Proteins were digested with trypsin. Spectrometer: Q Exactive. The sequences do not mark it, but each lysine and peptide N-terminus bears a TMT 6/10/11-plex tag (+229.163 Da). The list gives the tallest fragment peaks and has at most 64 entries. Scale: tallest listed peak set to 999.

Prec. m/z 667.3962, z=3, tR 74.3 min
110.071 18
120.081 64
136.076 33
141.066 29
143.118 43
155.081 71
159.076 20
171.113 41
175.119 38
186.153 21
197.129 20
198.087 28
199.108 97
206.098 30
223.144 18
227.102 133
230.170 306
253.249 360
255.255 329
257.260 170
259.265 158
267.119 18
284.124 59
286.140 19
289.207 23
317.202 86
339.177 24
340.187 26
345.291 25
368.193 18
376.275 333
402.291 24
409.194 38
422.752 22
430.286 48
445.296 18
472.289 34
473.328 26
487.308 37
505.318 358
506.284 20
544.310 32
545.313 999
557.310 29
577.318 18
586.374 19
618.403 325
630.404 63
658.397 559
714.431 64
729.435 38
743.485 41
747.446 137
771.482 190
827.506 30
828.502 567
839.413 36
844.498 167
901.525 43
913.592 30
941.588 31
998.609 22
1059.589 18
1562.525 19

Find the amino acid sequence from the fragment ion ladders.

The precursor at m/z 667.3962, charge 3+, has a neutral mass of 1999.167 Da.

y series, C-terminal residue first, counted from water plus a proton (19.018):
y1 376.275: +357.257 = K(+229.16)
y2 505.318: +129.043 = E
y3 618.403: +113.085 = L/I
y4 747.446: +129.043 = E
y5 844.498: +97.052 = P
y6 901.525: +57.027 = G
y8 1059.589: +158.064 = maybe A + S, or G + T; order not shown
What is left from the last y ion to MH+: 940.59 = a stretch that the mass alone does not identify

The b ladder begins at 1.007 (a proton) and is read from the N-terminus:
b1 317.202: +316.195 = S with the terminal +229.16
b2 430.286: +113.084 = L/I
b3 545.313: +115.027 = D
b4 658.397: +113.084 = L/I
b5 771.482: +113.085 = L/I
b6 828.502: +57.020 = G
b7 941.588: +113.086 = L/I
b8 998.609: +57.021 = G

The complement of y 901.525 lies 101.05 from b 998.609: T

The matching sequence is SIDIIGLGTGPELEK, which has a calculated mass of 1999.161 Da. The masses do not tell L from I, so that choice is not read from the ladders.

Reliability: 0.99
Interpreted peaks:
141.066,int. GT-H2O
143.118,int. IG-CO
155.081,int. GP
159.076,int. GT
171.113,int. IG
199.108,int. PE-CO
227.102,int. PE
230.170,whole tag
284.124,int. GPE
289.207,a1
317.202,b1
340.187,int. PEL
376.275,y1
402.291,a2
422.752,y5++
430.286,b2
487.308,y2-H2O
505.318,y2
545.313,b3
618.403,y3
630.404,a4
658.397,b4
729.435,y4-H2O
743.485,a5
747.446,y4
771.482,b5
828.502,b6
844.498,y5
901.525,y6
913.592,a7
941.588,b7
998.609,b8
1059.589,y8